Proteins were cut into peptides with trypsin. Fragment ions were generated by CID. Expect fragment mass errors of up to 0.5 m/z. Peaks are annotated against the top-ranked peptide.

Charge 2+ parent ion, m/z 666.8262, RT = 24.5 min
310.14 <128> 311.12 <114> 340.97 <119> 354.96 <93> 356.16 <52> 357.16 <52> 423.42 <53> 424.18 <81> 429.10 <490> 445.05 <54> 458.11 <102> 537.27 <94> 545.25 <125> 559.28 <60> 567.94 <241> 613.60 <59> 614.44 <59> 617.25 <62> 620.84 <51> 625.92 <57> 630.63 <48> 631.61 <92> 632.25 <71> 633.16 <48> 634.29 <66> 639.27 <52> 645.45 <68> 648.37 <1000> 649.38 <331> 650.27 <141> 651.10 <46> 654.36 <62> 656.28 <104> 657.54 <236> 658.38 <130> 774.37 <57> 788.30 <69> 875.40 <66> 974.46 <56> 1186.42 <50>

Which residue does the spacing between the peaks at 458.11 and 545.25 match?
Observed 87.14, residue mass 87.03, matched to serine (S).

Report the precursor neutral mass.
1331.638 Da [(m/z − 1.00728) × 2].

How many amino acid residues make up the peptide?
Number of residues: 12.

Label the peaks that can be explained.
458.11 [y4], 545.25 [y5 +S], 774.37 [y7 +TQ], 423.42 [y8++ +A], 974.46 [y9 +E], 567.94 [y10++ +C[Carbamidomethyl]], 617.25 [y11++ +V], 559.28 [b5], 788.30 [b7 +TQ], 875.40 [b8 +S], 1186.42 [b11 +PDV], 656.28 [y6-NH3], 632.25 [a6], 657.54 [prec-H2O++]

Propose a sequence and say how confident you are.
VVC[Carbamidomethyl]EATQSPDVK (near certain)

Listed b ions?
b5, b7, b8 and b11.

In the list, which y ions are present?
y4, y5, y7, y8, y9, y10 and y11.